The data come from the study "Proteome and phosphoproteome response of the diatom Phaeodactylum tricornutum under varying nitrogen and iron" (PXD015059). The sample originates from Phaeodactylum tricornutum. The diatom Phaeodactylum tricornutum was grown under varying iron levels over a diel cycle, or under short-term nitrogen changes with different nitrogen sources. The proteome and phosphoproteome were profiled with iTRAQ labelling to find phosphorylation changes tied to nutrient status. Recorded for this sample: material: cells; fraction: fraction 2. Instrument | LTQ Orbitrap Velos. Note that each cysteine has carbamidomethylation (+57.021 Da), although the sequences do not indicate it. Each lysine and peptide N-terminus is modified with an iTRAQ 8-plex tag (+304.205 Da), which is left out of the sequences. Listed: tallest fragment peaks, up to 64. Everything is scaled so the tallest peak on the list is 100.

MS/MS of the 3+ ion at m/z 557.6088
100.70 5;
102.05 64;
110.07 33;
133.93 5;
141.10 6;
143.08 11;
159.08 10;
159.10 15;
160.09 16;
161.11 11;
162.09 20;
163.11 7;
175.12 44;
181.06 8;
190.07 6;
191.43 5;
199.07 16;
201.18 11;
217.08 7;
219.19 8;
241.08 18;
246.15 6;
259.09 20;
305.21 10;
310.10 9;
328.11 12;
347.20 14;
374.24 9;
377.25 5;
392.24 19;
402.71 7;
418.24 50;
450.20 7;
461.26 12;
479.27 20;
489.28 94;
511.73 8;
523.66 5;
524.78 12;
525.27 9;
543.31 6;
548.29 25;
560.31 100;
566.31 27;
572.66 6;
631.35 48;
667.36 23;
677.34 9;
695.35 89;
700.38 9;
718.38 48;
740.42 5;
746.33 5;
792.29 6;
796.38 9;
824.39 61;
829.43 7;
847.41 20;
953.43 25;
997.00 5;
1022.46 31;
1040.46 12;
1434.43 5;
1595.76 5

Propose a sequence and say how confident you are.
1. SSSEEESAAAATAR - confident, 99%

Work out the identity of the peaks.
y1 (175.12), y2 (246.15), y3 (347.20), y4 (418.24), y5 (489.28), y6 (560.31), y7 (631.35), y8 (718.38), y9 (847.41), b1 (392.24), b2 (479.27), b3 (566.31), b4 (695.35), b5 (824.39), b6 (953.43), b7 (1040.46), y8-H2O (700.38), b2-H2O (461.26), b3-H2O (548.29), b4-H2O (677.34), b7-H2O (1022.46), a4 (667.36), a5 (796.38), internal AA (143.08), internal SA (159.08), internal SE-H2O (199.07), internal SE (217.08), internal EE-H2O (241.08), internal EE (259.09), imm(E) (102.05), intact tag (305.21)

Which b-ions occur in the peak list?
b1, b2, b3, b4, b5, b6 and b7.